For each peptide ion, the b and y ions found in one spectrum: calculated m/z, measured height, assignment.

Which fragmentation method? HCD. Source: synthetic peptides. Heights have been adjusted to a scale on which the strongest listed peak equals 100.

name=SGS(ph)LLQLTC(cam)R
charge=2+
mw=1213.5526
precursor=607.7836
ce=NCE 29
145.0608:2 = b2, 175.1190:5 = y1, 312.0591:6 = b3, 335.1496:11 = y2, 339.1736:1 = y5^2,
395.7156:4 = y6^2, 436.1973:35 = y3, 538.2272:2 = b5, 549.2814:47 = y4, 677.3399:100 = y5,
790.4240:57 = y6, 903.5081:10 = y7

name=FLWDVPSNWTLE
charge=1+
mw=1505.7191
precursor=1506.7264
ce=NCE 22
562.2660:2 = b4, 661.3344:6 = b5, 758.3872:2 = b6, 845.4192:1 = b7, 846.3992:100 = y7,
945.4677:7 = y8, 959.4622:6 = b8, 1060.4945:4 = y9, 1145.5415:18 = b9, 1246.5891:16 = b10,
1359.6580:17 = y11

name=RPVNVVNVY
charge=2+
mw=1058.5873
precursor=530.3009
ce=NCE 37
182.0812:25 = y1, 234.1399:2 = b4^2, 254.1611:3 = b2, 281.1496:8 = y2, 283.6741:6 = b5^2,
333.2083:3 = b6^2, 353.2296:3 = b3, 390.2298:1 = b7^2, 439.7640:3 = b8^2, 467.2725:37 = b4,
566.3409:78 = b5, 665.4093:38 = b6, 779.4523:100 = b7, 878.5207:7 = b8

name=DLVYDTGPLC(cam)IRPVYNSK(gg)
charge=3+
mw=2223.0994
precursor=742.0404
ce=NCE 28
229.1183:100 = b2, 261.1557:36 = y1, 313.1506:8 = y4^2, 328.1867:33 = b3, 348.1878:28 = y2,
462.2307:11 = y3, 491.2500:7 = b4, 625.2940:9 = y4, 730.8876:16 = y11^2, 759.3983:21 = y12^2,
809.9221:27 = y13^2, 821.4152:13 = y6, 867.4356:26 = y14^2, 948.9673:47 = y15^2, 977.5163:16 = y7,
998.5015:18 = y16^2, 1090.6003:7 = y8, 1250.6310:15 = y9, 1460.7678:6 = y11

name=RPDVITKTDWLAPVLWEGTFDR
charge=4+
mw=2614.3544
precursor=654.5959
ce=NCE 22
290.1459:3 = y2, 362.6667:3 = y6^2, 437.2143:8 = y3, 455.7063:24 = y7^2, 498.6086:11 = b13^3,
512.2484:5 = y8^2, 531.6313:3 = b14^3, 538.2620:8 = y4, 569.3260:8 = b15^3, 595.2834:74 = y5,
606.8222:3 = b10^2, 610.3090:16 = y10^2, 631.3525:11 = b16^3, 645.8275:5 = y11^2, 663.3643:8 = b11^2,
674.3667:3 = b17^3, 682.3882:5 = b6, 698.8828:34 = b12^2, 724.3260:34 = y6, 747.4092:5 = b13^2,
796.9434:63 = b14^2, 814.4215:3 = b21^3, 853.4854:100 = b15^2, 910.4053:24 = y7, 946.5251:16 = b16^2,
1023.4894:5 = y8

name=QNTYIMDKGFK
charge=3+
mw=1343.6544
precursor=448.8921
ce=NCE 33
147.1128:34 = y1, 240.1525:5 = y4^2, 243.1088:7 = b2, 294.1812:10 = y2, 297.6659:8 = y5^2,
344.1565:5 = b3, 351.2027:51 = y3, 363.1862:35 = y6^2, 419.7282:35 = y7^2, 479.2976:45 = y4,
501.2599:11 = y8^2, 507.2198:4 = b4, 551.7837:8 = y9^2, 594.3246:68 = y5, 725.3651:100 = y6,
838.4492:34 = y7, 1001.5125:7 = y8

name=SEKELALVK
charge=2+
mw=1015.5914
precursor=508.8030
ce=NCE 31
147.1128:92 = y1, 217.0819:43 = b2, 246.1812:48 = y2, 345.1768:8 = b3, 359.2653:15 = y3,
386.2160:4 = b7^2, 400.7657:100 = y7^2, 430.3024:19 = y4, 465.2870:12 = y8^2, 474.2195:20 = b4,
543.3865:39 = y5, 587.3035:9 = b5, 658.3406:32 = b6, 672.4291:91 = y6, 771.4247:49 = b7,
800.5240:95 = y7, 870.4931:15 = b8, 929.5666:4 = y8

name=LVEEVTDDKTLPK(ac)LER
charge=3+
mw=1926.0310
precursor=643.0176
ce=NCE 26
175.1190:2 = y1, 213.1598:25 = b2, 342.2024:4 = b3, 342.7056:12 = y5^2, 417.2456:2 = y3,
471.2449:5 = b4, 513.8190:2 = y8^2, 570.3134:2 = b5, 571.3324:6 = y9^2, 587.3511:1 = y4,
628.8459:6 = y10^2, 679.3698:23 = y11^2, 684.4039:31 = y5, 728.9039:17 = y12^2, 793.4252:20 = y13^2,
797.4880:5 = y6, 857.9465:100 = y14^2, 898.5356:7 = y7, 907.4807:15 = y15^2, 1026.6306:2 = y8,
1130.5576:3 = b10, 1141.6576:2 = y9, 1243.6416:1 = b11

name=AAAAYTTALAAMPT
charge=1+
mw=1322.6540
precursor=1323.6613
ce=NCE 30
214.1186:12 = b3, 217.1183:17 = y2, 285.1557:26 = b4, 348.1588:8 = y3, 419.1959:6 = y4,
448.2191:33 = b5, 490.2330:16 = y5, 549.2667:19 = b6, 603.3171:14 = y6, 650.3144:41 = b7,
674.3542:24 = y7, 721.3515:65 = b8, 834.4356:100 = b9, 905.4727:75 = b10, 976.5098:21 = b11

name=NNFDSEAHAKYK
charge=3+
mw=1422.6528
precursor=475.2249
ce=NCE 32
147.1128:39 = y1, 229.0931:28 = b2, 310.1761:45 = y2, 323.6872:21 = y5^2, 359.2057:28 = y6^2,
376.1616:4 = b3, 423.7271:13 = y7^2, 438.2711:18 = y3, 467.2431:100 = y8^2, 509.3082:42 = y4,
524.7565:88 = y9^2, 598.2908:30 = y10^2, 646.3671:37 = y5, 655.3122:4 = y11^2, 717.4042:36 = y6,
846.4468:11 = y7, 933.4789:20 = y8, 1048.5059:14 = y9

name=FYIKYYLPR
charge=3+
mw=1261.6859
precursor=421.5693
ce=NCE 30
136.5895:2 = y2^2, 175.1190:27 = y1, 272.1717:50 = y2, 311.1390:10 = b2, 385.2558:22 = y3,
420.2423:42 = y6^2, 424.2231:2 = b3, 476.7844:9 = y7^2, 548.3191:46 = y4, 558.3160:11 = y8^2,
711.3824:100 = y5, 715.3813:5 = b5, 839.4774:35 = y6, 878.4447:3 = b6, 952.5615:3 = y7

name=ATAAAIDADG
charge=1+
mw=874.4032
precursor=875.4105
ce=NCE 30
173.0921:7 = b2, 191.0663:7 = y2, 244.1292:22 = b3, 262.1034:9 = y3, 315.1663:83 = b4,
377.1303:10 = y4, 386.2034:100 = b5, 490.2144:10 = y5, 499.2875:16 = b6, 561.2515:3 = y6,
614.3144:13 = b7

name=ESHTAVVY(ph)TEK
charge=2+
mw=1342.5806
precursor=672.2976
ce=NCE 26
147.1128:14 = y1, 276.1554:2 = y2, 354.1408:24 = b3, 377.2031:9 = y3, 455.1885:20 = b4,
526.2256:16 = b5, 564.2603:100 = y9^2, 607.7763:26 = y10^2, 620.2327:24 = y4, 625.2940:16 = b6,
719.3011:34 = y5, 724.3624:8 = b7, 818.3696:39 = y6, 889.4067:53 = y7, 967.3921:4 = b8,
990.4543:54 = y8, 1068.4398:2 = b9, 1197.4824:10 = b10

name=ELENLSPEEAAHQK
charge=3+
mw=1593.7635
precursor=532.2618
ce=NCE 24
147.1128:1 = y1, 243.1339:7 = b2, 275.1714:3 = y2, 406.6985:1 = y7^2, 412.2303:2 = y3,
455.2249:68 = y8^2, 483.2674:3 = y4, 486.2195:1 = b4, 498.7409:100 = y9^2, 554.3045:5 = y5,
555.2829:26 = y10^2, 599.3035:2 = b5, 612.3044:36 = y11^2, 676.8257:33 = y12^2, 683.3471:4 = y6,
733.3677:2 = y13^2, 812.3897:2 = y7, 909.4424:18 = y8, 996.4745:6 = y9